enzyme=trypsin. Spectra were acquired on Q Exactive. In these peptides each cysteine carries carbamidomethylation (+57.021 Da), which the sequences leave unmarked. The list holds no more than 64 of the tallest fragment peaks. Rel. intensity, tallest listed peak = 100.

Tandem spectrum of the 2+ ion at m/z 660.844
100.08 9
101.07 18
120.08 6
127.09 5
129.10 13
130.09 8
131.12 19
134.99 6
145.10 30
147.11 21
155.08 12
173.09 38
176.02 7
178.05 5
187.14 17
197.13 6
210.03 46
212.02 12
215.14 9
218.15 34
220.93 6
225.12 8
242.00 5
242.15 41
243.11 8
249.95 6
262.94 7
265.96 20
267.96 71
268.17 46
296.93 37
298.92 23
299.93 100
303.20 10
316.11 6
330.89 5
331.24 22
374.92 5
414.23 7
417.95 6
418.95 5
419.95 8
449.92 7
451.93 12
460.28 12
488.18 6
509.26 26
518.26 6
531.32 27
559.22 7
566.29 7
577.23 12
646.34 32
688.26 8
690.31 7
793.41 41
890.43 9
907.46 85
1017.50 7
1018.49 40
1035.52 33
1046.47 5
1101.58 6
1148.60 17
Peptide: ATLQNFDAEIAK
Estimated confidence: near certain, 99%
Modifications: none
Intensity explained: 58%
Cleavages seen: 10 of 11
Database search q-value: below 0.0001
Explained peaks:
imm Q 101.07
imm F 120.08
y1-H2O 129.10
y1-NH3 130.09
a2 145.10
y1 147.11
b2-H2O 155.08
b2 173.09
int. TL-CO 187.14
int. TL-H2O 197.13
int. TL 215.14
y2 218.15
int. LQ 242.15
int. QN 243.11
b3-H2O 268.17
int. DAE 316.11
y3 331.24
b4 414.23
y4 460.28
y9-H2O²⁺ 509.26
y9²⁺ 518.26
y5 531.32
y10-NH3²⁺ 566.29
y6 646.34
y7 793.41
y8-NH3 890.43
y8 907.46
y9-H2O 1017.50
y9-NH3 1018.49
y9 1035.52
y10 1148.60